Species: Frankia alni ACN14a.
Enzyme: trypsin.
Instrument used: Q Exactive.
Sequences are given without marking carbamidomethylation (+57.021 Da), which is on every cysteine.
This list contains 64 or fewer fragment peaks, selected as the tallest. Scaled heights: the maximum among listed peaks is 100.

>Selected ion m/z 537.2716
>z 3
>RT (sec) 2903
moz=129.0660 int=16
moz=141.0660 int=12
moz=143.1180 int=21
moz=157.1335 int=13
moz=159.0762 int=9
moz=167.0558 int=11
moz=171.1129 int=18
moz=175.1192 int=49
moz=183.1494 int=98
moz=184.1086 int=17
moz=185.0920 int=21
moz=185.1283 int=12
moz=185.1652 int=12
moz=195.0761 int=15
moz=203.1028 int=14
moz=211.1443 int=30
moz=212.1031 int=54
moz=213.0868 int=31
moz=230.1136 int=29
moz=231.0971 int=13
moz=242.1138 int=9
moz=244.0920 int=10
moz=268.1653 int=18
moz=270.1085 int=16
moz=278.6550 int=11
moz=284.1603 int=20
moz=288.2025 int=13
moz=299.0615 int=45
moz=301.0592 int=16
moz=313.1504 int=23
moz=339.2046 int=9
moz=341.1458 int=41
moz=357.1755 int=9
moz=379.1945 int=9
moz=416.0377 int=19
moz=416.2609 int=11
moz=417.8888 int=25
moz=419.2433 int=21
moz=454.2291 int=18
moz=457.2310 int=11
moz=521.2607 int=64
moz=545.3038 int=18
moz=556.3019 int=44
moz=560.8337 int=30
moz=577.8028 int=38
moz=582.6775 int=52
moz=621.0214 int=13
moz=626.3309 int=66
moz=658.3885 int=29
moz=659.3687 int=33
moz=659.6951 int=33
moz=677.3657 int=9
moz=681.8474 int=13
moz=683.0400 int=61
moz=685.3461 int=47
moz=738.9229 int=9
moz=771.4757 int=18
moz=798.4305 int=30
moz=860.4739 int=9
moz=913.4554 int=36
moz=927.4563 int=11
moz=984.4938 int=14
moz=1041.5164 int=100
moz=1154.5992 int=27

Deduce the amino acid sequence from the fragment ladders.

Precursor neutral mass is 1608.793 Da (m/z 537.2716, charge state 3+).

y ladder as read from the C-terminus, with water plus a proton (19.018) as the base:
y1 175.1192: +156.1014 = R
y2 288.2025: +113.0833 = L/I
y3 419.2433: +131.0408 = M
y4 556.3019: +137.0586 = H
y5 685.3461: +129.0442 = E
y6 798.4305: +113.0844 = L/I
y7 913.4554: +115.0249 = D
y8 984.4938: +71.0384 = A
y9 1041.5164: +57.0226 = G
y10 1154.5992: +113.0828 = L/I
MH+ - last y ion: 455.20 = unidentified residues

From a start of one proton (1.007), the b ions read from the N-terminal end:
b 129.0660: +128.0587 = a gap that could be Q, or A + G
b 230.1136: +101.0476 = T

From b 230.1136, y 1154.5992 and the neutral mass: 226.09 = a gap that could be E + P

Combined: [128.0587]T[226.09]LGADLEHMLR. These steps give only the mass of each gap. L stands for leucine or isoleucine, which have the same mass.

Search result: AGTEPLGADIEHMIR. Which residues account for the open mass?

The gap of 128.0587 is AG, calculated 128.059.
The gap of 226.09 is EP, calculated 226.095.
Its calculated mass is 1608.793 Da, and the precursor gives 1608.793.

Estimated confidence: very strong, 99%
Fragment ions: 1041.5164 (y9), 183.1494 (int PL-CO), 626.3309 (y11++), 521.2607 (y9++), 212.1031 (b3-H2O), 175.1192 (y1), 685.3461 (y5), 556.3019 (y4), 341.1458 (b4-H2O), 577.8028 (y10++), 913.4554 (y7), 213.0868 (int TE-H2O), 211.1443 (int PL), 798.4305 (y6), 230.1136 (b3), 1154.5992 (y10), 143.1180 (int LG-CO), 419.2433 (y3), 268.1653 (int PLG), 171.1129 (int LG), 454.2291 (int PLGAD), 129.0660 (b2), 203.1028 (int TE-CO), 984.4938 (y8), 681.8474 (y12-H2O++), 231.0971 (int TE), 288.2025 (y2), 141.0660 (int GT-H2O), 457.2310 (y7++), 278.6550 (y4++), 244.0920 (int GAD), 357.1755 (int LGAD), 339.2046 (int PLGA), 159.0762 (int GT)